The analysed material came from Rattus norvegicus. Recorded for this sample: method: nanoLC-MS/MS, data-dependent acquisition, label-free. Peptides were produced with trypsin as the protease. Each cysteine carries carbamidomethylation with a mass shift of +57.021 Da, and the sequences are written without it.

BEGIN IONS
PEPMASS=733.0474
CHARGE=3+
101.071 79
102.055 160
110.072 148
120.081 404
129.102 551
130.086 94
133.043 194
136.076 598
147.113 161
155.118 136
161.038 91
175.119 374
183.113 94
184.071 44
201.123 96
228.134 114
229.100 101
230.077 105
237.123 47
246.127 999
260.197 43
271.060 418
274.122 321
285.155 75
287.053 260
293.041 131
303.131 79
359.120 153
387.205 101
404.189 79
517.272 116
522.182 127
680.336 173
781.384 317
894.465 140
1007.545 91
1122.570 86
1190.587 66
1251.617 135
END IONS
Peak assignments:
102.06	immonium E
120.08	immonium F
133.04	a1
136.08	immonium Y
175.12	y1
228.13	internal LN
230.08	internal ND
246.13	a2
274.12	b2
285.16	internal GGLG
387.21	b3
404.19	y3
517.27	y4
680.34	y5
781.38	y6
894.47	y7
1007.55	y8
1122.57	y9
1190.59	b11
1251.62	y10
Sequence: CLLGGLGFKEDIITYLNDR (prob. 99%)
Mods: only the fixed ones; Theoretical neutral mass: 2196.1249 Da; Intensity explained: 62%; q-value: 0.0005; Neutral mass: 2196.120 Da; Order not fixed by the main ion series: C1-L2, G4-K9, N17-D18